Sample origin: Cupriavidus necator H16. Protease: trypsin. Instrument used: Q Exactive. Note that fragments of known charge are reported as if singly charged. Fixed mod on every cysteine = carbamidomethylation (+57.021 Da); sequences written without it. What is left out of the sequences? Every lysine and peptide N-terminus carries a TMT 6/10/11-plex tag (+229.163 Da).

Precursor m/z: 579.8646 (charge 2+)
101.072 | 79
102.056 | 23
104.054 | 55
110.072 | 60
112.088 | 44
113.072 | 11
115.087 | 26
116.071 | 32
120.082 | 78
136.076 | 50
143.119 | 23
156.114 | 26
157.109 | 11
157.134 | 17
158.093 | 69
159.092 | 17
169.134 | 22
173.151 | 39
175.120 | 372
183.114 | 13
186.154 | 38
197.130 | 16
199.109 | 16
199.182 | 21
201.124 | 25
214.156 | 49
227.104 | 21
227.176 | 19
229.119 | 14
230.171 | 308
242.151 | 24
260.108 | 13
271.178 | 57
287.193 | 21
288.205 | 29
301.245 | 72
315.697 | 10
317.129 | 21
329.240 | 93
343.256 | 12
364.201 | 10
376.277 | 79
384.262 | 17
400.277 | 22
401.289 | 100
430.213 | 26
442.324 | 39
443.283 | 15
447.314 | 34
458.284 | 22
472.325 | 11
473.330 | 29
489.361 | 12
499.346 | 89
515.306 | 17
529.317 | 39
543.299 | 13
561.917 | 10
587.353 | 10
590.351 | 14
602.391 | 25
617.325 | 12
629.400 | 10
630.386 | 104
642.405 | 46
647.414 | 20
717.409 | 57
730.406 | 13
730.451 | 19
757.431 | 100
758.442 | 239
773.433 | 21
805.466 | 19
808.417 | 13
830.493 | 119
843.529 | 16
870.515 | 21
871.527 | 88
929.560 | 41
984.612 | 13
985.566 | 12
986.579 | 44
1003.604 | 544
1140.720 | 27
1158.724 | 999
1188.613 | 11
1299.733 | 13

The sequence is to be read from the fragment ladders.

At charge 2+, a precursor m/z of 579.8646 gives a neutral mass of 1157.715 Da.

We read the y series from the C-terminus, starting from water plus a proton (19.018):
y1 175.120: +156.102 = R
y2 288.205: +113.085 = L/I
y3 401.289: +113.084 = L/I
y? 717.409: +316.120 = possibly C(+57.02) + R (order not shown)
y? 830.493: +113.084 = L/I
From: last y ion; to: whole peptide (MH+); difference: 328.23 = V with the terminal +229.16

Start at 1.007 (a proton) and follow the b series from the N-terminus:
b1 329.240: +328.233 = V with the terminal +229.16
b2 442.324: +113.084 = L/I
b3 499.346: +57.022 = G
b4 630.386: +131.040 = M
b5 758.442: +128.056 = Q
b6 871.527: +113.085 = L/I
b7 984.612: +113.085 = L/I
MH+ less water exceeds the last b ion by 156.10, corresponding to R

Peptide match VLGMQLLR; calc. mass 1157.716 Da. The ladders do not distinguish L from I.

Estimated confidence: 99%
Identified fragments:
175.120	y1
288.205	y2
401.289	y3
717.409	y6
830.493	y7
329.240	b1
442.324	b2
499.346	b3
630.386	b4
758.442	b5
871.527	b6
984.612	b7
157.109	y1-18
158.093	y1-17
271.178	y2-17
384.262	y3-17
301.245	a1
602.391	a4
730.451	a5
1158.724	precursor
317.129	GMQ internal
430.213	LGMQ internal
101.072	immonium Q
104.054	immonium M
112.088	immonium R-17
230.171	whole tag